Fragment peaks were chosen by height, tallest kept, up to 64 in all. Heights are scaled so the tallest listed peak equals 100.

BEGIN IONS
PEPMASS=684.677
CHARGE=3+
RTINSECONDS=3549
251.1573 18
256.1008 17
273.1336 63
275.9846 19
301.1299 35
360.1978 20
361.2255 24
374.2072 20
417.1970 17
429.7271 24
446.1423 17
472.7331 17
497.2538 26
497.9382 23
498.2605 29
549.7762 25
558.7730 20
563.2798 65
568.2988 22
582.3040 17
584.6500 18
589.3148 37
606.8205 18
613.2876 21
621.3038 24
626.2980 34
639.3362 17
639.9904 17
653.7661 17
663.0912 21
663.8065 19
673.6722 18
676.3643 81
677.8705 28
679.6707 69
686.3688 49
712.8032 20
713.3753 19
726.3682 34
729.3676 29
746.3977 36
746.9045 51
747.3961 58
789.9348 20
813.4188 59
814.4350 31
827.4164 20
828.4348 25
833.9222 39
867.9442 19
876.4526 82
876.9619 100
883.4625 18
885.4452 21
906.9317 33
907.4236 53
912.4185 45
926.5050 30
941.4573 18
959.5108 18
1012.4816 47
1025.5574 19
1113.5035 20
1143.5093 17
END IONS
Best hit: HYPYHIDSLIHLSDVSR (confidence 90%)
Modified residues: none
Elemental formula: C93H138N26O27
Matched intensity: 34%
Neutral mass: 2051.009 Da
Residues the ladder does not order: H1-Y2, P3-Y4, I6-L9, S13-R17
Fragment ions: 563.2798: y_5, 676.3643: y_6 +L, 813.4188: y_7 +H, 926.5050: y_8 +I, 677.8705: y_12(2+), 746.3977: y_13(2+) +H, 876.4526: y_15(2+) +PY, 301.1299: b_2 +HY, 867.9442: y_15-NH3(2+), 273.1336: a_2, 626.2980: internal PYHID, 746.9045: y_13(2+) iso1, 876.9619: y_15(2+) iso1

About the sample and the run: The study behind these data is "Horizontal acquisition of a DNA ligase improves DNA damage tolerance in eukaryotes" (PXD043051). In terms of species, the sample is from Adineta vaga. Conditions of this sample: material: whole animal soluble protein extract. Proteolytic enzyme: trypsin. Source instrument: timsTOF Pro.